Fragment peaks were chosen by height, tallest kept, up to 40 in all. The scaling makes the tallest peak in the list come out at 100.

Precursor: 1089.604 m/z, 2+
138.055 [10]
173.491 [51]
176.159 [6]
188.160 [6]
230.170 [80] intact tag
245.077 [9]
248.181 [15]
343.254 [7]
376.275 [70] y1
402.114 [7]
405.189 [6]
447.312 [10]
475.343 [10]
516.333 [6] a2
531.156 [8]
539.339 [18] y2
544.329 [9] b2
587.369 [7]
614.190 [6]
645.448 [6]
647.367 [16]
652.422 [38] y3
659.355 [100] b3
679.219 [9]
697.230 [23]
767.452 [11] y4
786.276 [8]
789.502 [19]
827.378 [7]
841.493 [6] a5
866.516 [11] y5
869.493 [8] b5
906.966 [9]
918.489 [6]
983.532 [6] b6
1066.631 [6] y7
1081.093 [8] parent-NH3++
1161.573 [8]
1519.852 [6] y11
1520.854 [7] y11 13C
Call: (tmt)-NK(lac)DPLNETVVDLYK(tmt) (prob. 0.75)

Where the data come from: Taxon: Sus scrofa domesticus. Sample details: strain: Large White; material: myocardial tissue. enzyme=trypsin. Precursors were fragmented using HCD; instrument: Orbitrap Fusion.